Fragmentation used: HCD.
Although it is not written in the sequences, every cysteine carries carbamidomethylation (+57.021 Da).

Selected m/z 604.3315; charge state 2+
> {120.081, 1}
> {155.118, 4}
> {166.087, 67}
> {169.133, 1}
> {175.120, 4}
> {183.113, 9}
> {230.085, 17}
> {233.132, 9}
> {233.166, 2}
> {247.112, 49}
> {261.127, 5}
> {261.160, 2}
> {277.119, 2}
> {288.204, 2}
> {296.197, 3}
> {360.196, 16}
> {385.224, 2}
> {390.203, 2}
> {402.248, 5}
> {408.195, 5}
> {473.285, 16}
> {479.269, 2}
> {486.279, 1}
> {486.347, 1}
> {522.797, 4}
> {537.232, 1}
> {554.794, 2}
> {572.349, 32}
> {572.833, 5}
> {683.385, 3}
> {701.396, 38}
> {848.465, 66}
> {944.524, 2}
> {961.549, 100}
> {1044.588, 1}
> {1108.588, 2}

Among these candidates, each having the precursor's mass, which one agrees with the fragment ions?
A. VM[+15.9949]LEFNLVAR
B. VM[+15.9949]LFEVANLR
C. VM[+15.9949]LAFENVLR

Result: B, VM[+15.9949]LFEVANLR. How many b and y ions does each candidate match? 8 for A, 12 for B and 8 for C.

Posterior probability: 99%
Peak labels: [(961.55, "y8"), (848.47, "y7"), (247.11, "b2"), (701.40, "y6"), (572.35, "y5"), (360.20, "b3"), (473.29, "y4"), (233.13, "internal M[+15.9949]L-CO"), (183.11, "b2-CH4SO"), (261.13, "internal M[+15.9949]L"), (408.20, "internal M[+15.9949]LF"), (402.25, "y3"), (175.12, "y1"), (522.80, "y9-CH4SO++"), (296.20, "b3-CH4SO"), (683.39, "y6-H2O"), (261.16, "internal LF"), (1108.59, "y9"), (288.20, "y2"), (944.52, "y8-NH3"), (233.17, "internal LF-CO"), (390.20, "internal LFE"), (277.12, "internal FE"), (554.79, "y9++"), (385.22, "y3-NH3"), (120.08, "imm(F)"), (1044.59, "y9-CH4SO")]